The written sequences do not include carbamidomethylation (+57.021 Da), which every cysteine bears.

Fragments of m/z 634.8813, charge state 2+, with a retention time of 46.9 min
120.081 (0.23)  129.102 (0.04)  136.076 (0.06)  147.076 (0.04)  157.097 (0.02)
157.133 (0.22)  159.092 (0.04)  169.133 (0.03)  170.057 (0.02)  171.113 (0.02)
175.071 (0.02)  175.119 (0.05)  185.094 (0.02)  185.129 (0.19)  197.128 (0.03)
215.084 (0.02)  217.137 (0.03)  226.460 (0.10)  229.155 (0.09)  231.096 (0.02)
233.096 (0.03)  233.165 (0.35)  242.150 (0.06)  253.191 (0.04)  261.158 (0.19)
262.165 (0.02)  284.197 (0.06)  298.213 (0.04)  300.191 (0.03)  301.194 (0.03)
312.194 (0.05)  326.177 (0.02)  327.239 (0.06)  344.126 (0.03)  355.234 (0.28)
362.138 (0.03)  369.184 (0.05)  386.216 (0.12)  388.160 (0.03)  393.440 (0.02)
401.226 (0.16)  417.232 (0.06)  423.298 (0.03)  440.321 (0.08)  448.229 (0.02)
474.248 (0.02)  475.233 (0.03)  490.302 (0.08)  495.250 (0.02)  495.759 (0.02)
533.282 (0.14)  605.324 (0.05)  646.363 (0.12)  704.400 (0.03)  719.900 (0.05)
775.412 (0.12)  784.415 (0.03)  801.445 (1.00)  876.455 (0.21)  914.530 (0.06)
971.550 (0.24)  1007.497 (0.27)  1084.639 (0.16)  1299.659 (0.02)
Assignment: AILGLPVDTTLR
Reliability: confident
Molecular formula: C57H101N15O17
Intensity explained: 47%
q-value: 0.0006
Measured neutral mass: 1267.748 Da
Residues the ladder does not order: A1-I2, T9-L11
Identified fragments: [(801.445, "y7+"), (355.234, "b4+"), (971.550, "y9+"), (157.133, "a2+"), (185.129, "b2+"), (401.226, "y7++"), (1084.639, "y10+"), (490.302, "y4+"), (284.197, "internal-ILG"), (914.530, "y8+"), (327.239, "a4+"), (605.324, "y5+"), (175.119, "y1+"), (298.213, "b3+"), (169.133, "internal-PV-CO"), (197.128, "internal-PV"), (784.415, "y7-NH3+"), (704.400, "y6+"), (171.113, "internal-LG")]

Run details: Conditions of this sample: organism: Mycobacterium smegmatis; material: cell lysate immunoprecipitate; treatment: anti-FLAG pull-down; time: 12 h growth. Protease: trypsin. Instrument and fragmentation method: orbitrap, HCD.